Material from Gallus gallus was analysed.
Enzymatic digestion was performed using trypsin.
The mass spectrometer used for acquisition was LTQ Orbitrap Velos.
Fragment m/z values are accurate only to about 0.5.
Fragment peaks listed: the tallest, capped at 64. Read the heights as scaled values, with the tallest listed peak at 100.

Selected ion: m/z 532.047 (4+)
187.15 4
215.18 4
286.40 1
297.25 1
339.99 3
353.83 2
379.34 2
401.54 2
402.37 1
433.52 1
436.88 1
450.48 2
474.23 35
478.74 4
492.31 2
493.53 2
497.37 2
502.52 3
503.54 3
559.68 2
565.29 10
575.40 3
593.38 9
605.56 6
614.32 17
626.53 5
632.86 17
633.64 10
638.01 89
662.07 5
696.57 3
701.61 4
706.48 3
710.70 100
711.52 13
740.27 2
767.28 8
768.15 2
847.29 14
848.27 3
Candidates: {"TLAFC(cam)IPLLTHLKQPMNK": "90%"}
Modifications: carbamidomethylation on C5
Calculated mass: 2124.1588 Da
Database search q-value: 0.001
Taxon: Gallus gallus
Ions assigned: 710.70 y_12^2; 638.01 y_16^3; 474.23 y_12^3; 614.32 y_15^3; 847.29 y_14^2; 565.29 y_14^3 or a_5; 593.38 b_5; 767.28 y_13^2; 605.56 y_10^2; 662.07 y_11^2; 187.15 a_2; 215.18 b_2; 701.61 y_12-H2O^2; 575.40 b_5-H2O; 706.48 b_6